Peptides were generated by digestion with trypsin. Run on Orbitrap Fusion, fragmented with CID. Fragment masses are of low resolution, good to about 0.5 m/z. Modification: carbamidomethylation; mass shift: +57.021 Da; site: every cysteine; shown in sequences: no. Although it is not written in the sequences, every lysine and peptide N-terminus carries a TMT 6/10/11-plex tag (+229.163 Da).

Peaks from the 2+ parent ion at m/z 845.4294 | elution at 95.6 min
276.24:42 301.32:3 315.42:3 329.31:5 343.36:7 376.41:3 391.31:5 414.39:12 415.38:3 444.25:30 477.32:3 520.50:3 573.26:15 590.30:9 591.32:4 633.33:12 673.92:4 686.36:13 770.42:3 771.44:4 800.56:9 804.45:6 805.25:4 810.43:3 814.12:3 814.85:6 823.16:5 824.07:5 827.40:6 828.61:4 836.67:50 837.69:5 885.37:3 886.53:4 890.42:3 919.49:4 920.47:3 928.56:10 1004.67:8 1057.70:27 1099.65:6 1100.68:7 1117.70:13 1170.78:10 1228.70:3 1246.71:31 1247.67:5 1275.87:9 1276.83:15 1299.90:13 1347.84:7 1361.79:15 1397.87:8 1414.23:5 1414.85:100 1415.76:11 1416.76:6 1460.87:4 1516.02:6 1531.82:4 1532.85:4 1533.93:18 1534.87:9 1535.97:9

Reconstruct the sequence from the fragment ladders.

The precursor appears at m/z 845.4294 with charge 2+; its neutral mass is 1688.844 Da.

y ladder, read from the C-terminal end, beginning with water plus a proton (19.018):
y2 276.24: +257.22 = maybe A + W, or C(+57.02) + P, or E + Q, or R + T; order not shown
y3 391.31: +115.07 = D
y4 520.50: +129.19 = E
y5 633.33: +112.83 = L/I
y7 890.42: +257.09 = maybe A + W, or C(+57.02) + P, or E + Q, or R + T; order not shown
y8 1004.67: +114.25 = N
y9 1117.70: +113.03 = L/I
y10 1246.71: +129.01 = E
y11 1361.79: +115.08 = D
MH+ minus the last y ion: 328.06 = V with the terminal +229.16

b series, read from the N-terminus, starting from a proton (1.007):
b1 329.31: +328.30 = V with the terminal +229.16
b2 444.25: +114.94 = D
b3 573.26: +129.01 = E
b4 686.36: +113.10 = L/I
b5 800.56: +114.20 = N
b6 928.56: +128.00 = Q
b7 1057.70: +129.14 = E
b8 1170.78: +113.08 = L/I
b9 1299.90: +129.12 = E
b10 1414.85: +114.95 = D
b11 1516.02: +101.17 = T
How far from the last b ion to MH+ minus water? 155.82 = R

The peptide assignment is VDELNQELEDTR, for which the calculated mass is 1688.842 Da. The masses do not tell L from I, so that choice is not read from the ladders.

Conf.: very high, 99%
Identified fragments:
276.24	y2
391.31	y3
520.50	y4
633.33	y5
890.42	y7
1004.67	y8
1117.70	y9
1246.71	y10
1361.79	y11
329.31	b1
444.25	b2
573.26	b3
686.36	b4
800.56	b5
928.56	b6
1057.70	b7
1170.78	b8
1299.90	b9
1414.85	b10
1516.02	b11
1099.65	y9-H2O
1100.68	y9-NH3
1228.70	y10-H2O
1397.87	b10-NH3
301.32	a1
836.67	parent-H2O^2
1247.67	y10 iso1
1415.76	b10 iso1